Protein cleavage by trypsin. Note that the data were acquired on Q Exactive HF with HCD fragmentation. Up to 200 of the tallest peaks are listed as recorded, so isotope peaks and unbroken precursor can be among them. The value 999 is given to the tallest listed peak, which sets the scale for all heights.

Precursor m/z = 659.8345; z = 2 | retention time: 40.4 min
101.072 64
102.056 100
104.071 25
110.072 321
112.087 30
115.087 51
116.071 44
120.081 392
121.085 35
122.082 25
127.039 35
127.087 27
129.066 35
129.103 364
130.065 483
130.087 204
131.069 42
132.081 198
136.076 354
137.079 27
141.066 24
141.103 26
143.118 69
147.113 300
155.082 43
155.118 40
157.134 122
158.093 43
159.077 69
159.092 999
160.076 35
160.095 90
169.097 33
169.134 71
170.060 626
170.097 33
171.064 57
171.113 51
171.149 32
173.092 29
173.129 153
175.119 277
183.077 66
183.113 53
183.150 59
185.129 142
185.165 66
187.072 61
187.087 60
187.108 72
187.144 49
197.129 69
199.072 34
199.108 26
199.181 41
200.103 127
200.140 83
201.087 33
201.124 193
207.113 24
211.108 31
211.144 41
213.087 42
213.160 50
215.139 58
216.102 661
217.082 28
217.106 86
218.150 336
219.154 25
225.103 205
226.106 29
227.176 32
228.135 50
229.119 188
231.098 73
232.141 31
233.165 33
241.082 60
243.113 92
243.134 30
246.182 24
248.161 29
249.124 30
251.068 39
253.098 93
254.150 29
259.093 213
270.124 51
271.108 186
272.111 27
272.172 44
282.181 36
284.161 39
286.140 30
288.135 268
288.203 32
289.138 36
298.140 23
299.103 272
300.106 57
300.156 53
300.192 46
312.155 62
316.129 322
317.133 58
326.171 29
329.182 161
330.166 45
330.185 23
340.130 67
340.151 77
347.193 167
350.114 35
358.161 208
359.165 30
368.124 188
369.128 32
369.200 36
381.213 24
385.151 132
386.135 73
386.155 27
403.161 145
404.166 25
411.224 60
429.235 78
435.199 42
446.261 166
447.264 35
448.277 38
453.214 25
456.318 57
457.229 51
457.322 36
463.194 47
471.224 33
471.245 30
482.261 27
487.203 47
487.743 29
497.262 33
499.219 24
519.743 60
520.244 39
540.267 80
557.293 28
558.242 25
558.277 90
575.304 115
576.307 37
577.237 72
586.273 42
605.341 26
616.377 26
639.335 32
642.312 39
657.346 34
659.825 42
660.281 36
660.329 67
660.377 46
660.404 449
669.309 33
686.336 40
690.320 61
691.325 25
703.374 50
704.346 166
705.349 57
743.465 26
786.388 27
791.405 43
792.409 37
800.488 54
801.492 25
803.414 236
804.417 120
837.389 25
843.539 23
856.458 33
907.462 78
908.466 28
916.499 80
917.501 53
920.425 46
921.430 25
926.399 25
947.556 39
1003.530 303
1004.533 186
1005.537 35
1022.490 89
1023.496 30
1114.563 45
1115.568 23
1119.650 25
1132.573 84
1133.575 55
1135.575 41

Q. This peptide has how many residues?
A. The peptide is 11 residues long.

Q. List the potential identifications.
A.
  WESIVQ(deam)EVQ(deam)AK	99%

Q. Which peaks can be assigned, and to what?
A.
102.056  Imm-E
129.103  y1-H2O
130.087  y1-NH3
147.113  y1
159.092  Imm-W
160.095  Imm-W M+1
200.140  y2-H2O
201.124  y2-NH3
218.150  y2
219.154  y2 M+1
282.181  internal SIV-H2O
288.135  a2
289.138  a2 M+1
300.156  internal VQ(deam)A
300.192  internal SIV
316.129  b2
317.133  b2 M+1
329.182  y3-H2O
330.166  y3-NH3
330.185  y3-H2O M+1
340.151  internal VQ(deam)E-H2O
347.193  y3
358.161  internal VQ(deam)E
359.165  internal VQ(deam)E M+1
385.151  b3-H2O
386.155  b3-H2O M+1
403.161  b3
404.166  b3 M+1
429.235  y4-NH3
446.261  y4
447.264  y4 M+1
457.229  internal VQ(deam)EV
471.245  internal IVQ(deam)E
487.203  internal Q(deam)EVQ(deam)
557.293  y5-H2O
558.277  y5-NH3
575.304  y5
576.307  y5 M+1
686.336  y6-H2O
704.346  y6
705.349  y6 M+1
786.388  y7-NH3
803.414  y7
804.417  y7 M+1
916.499  y8
917.501  y8 M+1
1003.530  y9
1004.533  y9 M+1
1005.537  y9 M+2
1114.563  y10-H2O
1115.568  y10-H2O M+1
1132.573  y10
1133.575  y10 M+1

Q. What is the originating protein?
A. Lysophospholipase 2 (PLB2, Q03674, Saccharomyces cerevisiae), residues 201 to 211.

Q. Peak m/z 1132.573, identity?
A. Peak m/z 1132.573 -> y10: the last 10 residues (ESIVQEVQAK), charge 1+.